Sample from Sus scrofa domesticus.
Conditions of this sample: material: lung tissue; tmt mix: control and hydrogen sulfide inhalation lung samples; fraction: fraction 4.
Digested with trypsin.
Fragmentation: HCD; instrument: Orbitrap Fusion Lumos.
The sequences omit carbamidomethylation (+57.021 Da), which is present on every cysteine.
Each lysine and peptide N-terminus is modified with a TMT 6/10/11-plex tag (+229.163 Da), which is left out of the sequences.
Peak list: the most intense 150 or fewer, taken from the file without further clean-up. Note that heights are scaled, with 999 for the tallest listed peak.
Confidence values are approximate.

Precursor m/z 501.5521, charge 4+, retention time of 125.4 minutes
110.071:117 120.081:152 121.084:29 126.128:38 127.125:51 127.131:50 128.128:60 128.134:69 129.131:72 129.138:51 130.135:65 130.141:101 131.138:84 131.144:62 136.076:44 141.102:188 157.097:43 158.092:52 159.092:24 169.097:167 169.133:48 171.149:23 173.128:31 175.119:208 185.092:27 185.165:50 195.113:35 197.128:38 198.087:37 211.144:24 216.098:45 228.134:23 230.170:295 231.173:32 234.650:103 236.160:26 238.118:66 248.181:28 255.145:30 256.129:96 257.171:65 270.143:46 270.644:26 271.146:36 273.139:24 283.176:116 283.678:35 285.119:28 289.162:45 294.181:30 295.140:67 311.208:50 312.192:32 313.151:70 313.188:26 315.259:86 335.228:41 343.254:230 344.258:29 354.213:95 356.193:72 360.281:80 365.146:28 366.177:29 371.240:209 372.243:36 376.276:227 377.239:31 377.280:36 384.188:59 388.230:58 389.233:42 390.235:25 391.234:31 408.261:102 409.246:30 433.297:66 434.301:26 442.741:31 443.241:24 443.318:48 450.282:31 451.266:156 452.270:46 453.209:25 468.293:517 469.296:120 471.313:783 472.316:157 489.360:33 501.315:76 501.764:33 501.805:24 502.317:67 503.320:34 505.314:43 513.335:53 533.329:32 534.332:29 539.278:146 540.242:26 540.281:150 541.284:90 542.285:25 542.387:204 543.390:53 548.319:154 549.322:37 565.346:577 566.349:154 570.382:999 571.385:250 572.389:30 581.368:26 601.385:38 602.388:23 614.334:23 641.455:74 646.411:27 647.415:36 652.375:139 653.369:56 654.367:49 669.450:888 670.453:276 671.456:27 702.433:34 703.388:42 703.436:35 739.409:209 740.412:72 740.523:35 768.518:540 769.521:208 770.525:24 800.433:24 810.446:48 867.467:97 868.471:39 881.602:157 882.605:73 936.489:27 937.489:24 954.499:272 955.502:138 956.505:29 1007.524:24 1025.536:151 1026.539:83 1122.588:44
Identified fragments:
175.119  y1
371.240  y3
468.293  y4
234.650  y4^2
565.346  y5
283.176  y5^2
652.375  y6
739.409  y7
810.446  y8
867.467  y9
954.499  y10
1025.536  y11
1122.588  y12
343.254  b1
471.313  b2
570.382  b3
669.450  b4
768.518  b5
881.602  b6
158.092  y1-NH3
354.213  y3-NH3
450.282  y4-H2O
451.266  y4-NH3
548.319  y5-NH3
936.489  y10-H2O
1007.524  y11-H2O
315.259  a1
443.318  a2
542.387  a3
641.455  a4
740.523  a5
141.102  int PA-CO
157.097  int SP-CO
169.097  int PA
169.133  int PV-CO
185.092  int SP
195.113  int PP
197.128  int PV
198.087  int ASG-H2O
211.144  int LP
216.098  int ASG
228.134  int QV
238.118  int PAS-H2O
256.129  int PAS
294.181  int PPV
313.151  int PASG
384.188  int PASGA
391.234  int PPPV
230.170  cleaved tag
126.128  tag reporter
127.125  tag reporter
127.131  tag reporter
128.128  tag reporter
128.134  tag reporter
129.131  tag reporter
129.138  tag reporter
130.135  tag reporter
130.141  tag reporter
131.138  tag reporter
131.144  tag reporter
231.173  cleaved tag 13C
283.678  y5^2 13C
344.258  b1 13C
372.243  y3 13C
452.270  y4-NH3 13C
469.296  y4 13C
472.316  b2 13C
543.390  a3 13C
549.322  y5-NH3 13C
566.349  y5 13C
571.385  b3 13C
572.389  b3 13C2
670.453  b4 13C
671.456  b4 13C2
740.412  y7 13C
769.521  b5 13C
770.525  b5 13C2
868.471  y9 13C
882.605  b6 13C
937.489  y10-H2O 13C
955.502  y10 13C
956.505  y10 13C2
1026.539  y11 13C
Suggested sequence: IQVVVLPASGASSPPPVR [secure]
PTMs: only the fixed ones
Elemental formula: C88[13C]4H156N23[15N]O25
Monoisotopic mass: 2002.1778 Da
Intensity explained: 78%
Observed mass: 2002.179 Da
Order not shown by the fragments: P16-V17
Likely interfering peptide: HGDIFTVLVGGR, 3+, precursor 500.62. Ions: y3 289.162, y4 388.230, y5 501.315, b3 539.278